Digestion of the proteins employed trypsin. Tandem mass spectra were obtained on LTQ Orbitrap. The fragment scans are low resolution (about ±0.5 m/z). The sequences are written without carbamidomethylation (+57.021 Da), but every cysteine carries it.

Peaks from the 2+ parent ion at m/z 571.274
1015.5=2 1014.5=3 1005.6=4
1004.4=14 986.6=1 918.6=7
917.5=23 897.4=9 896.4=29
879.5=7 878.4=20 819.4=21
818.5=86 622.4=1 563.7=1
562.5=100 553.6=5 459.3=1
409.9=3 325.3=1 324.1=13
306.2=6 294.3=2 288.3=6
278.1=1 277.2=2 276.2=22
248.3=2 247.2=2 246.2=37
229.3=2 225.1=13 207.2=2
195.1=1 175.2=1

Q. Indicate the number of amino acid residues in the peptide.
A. 10 residues long.

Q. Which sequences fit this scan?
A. HSVPVCTDAR
Match confidence: high, 99%

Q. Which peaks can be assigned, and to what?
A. [(246.2, "y2"), (818.5, "y7"), (409.9, "y7²⁺"), (917.5, "y8"), (1004.4, "y9"), (225.1, "b2"), (324.1, "b3"), (896.4, "b8"), (207.2, "b2-H2O"), (306.2, "b3-H2O"), (878.4, "b8-H2O"), (562.5, "prec-H2O²⁺"), (819.4, "y7 iso1"), (879.5, "b8-H2O iso1"), (897.4, "b8 iso1"), (918.6, "y8 iso1"), (1005.6, "y9 iso1")]

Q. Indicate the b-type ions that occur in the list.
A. b2, b3 and b8.

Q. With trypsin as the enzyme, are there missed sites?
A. None present.